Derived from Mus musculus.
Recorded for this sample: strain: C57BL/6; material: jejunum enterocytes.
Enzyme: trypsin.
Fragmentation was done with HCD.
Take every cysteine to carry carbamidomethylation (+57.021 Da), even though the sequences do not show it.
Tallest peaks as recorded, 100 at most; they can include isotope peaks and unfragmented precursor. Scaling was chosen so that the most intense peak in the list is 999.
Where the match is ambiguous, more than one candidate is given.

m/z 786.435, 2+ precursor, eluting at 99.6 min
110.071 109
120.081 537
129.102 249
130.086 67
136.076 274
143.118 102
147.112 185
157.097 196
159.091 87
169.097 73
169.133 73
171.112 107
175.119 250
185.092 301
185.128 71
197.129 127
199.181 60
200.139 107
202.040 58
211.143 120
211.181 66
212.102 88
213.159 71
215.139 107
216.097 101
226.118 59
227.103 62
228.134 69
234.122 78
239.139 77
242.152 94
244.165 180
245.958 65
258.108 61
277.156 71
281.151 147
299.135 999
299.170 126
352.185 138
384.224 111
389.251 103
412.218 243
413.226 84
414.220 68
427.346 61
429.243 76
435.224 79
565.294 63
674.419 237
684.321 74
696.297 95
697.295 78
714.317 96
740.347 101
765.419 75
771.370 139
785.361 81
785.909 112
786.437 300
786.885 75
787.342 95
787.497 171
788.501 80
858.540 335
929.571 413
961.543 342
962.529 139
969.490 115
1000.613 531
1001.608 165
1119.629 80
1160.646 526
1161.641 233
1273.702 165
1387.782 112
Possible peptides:
* (+26.02)-SANLCAAALATILTR: 85%
* none of these: 15%
Theoretical neutral mass: 1570.8501 Da
Explained intensity: 51%
Bond coverage: 10 of 14
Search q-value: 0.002
From protein: Hexokinase HKDC1 (Hkdc1, Q91W97)
Position in protein: 382-396
Protein's organism: Mus musculus
Fragment assignments:
299.135,b3
1000.613,y10
1160.646,y11
929.571,y9
858.540,y8
185.092,b2
786.437,p²⁺
175.119,y1
412.218,b4
674.419,y6
1161.641,y11 13C
157.097,a2
1001.608,y10 13C
197.129,internal-TI-H2O
299.170,internal-ANL
969.490,b10
1387.782,y13
384.224,a4
200.139,internal-NL-CO
215.139,internal-TI
389.251,y3
714.317,b7
413.226,b4 13C
185.128,internal-AL
228.134,internal-NL